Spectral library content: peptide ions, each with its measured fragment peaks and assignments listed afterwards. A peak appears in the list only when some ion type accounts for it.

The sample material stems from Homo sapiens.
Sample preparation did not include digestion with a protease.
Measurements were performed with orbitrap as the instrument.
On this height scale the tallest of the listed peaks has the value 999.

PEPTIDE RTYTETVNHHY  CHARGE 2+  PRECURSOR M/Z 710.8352
110.072 999 imm. H
247.132 12 int. HH-CO
275.125 46 int. HH
301.129 82 y2-H2O
319.141 466 y2
456.198 44 y3
570.243 16 y4
620.303 24 b10^2+
651.312 26 b5
752.358 19 b6
823.429 32 a7
851.431 57 b7
965.469 364 b8
1074.535 314 a9
1084.513 19 b9-H2O
1085.504 176 b9-NH3
1102.529 844 b9
1420.662 287 parent
Est. probability: 0.99

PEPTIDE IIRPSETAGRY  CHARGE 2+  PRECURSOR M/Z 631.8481
112.088 21 imm. R-NH3
136.076 120 imm. Y
182.082 18 y1
199.181 37 a2
227.176 11 b2
321.157 13 y2-NH3
383.277 45 b3
567.291 11 y5
623.344 11 parent-NH3^2+
868.487 13 b8
880.415 104 y8
1019.503 13 y9-NH3
1081.604 21 b10
1262.690 999 parent
Est. probability: 0.99

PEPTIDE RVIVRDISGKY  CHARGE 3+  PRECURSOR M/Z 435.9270
112.087 37 imm. R-NH3
136.076 999 imm. Y
182.082 530 y1
186.124 92 int. GK
310.176 26 y2
369.260 43 b3
470.289 62 b8^2+
722.436 100 b6-NH3
739.455 167 b6
978.581 40 b9-H2O
996.595 350 b9
1107.666 116 b10-NH3
1124.690 693 b10
1305.767 376 parent
Est. probability: 0.99

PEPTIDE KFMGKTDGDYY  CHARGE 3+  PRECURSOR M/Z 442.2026
101.107 26 a1
104.054 14 imm. M
120.081 28 imm. F
136.076 999 imm. Y
182.082 343 y1
186.124 30 int. GK
217.084 21 int. TD
258.161 17 b2-H2O
259.144 15 b2-NH3
276.172 25 b2
288.085 11 int. DGD
389.201 25 b3-H2O
407.214 29 b3
980.462 26 b9
1324.598 142 parent
Est. probability: 0.99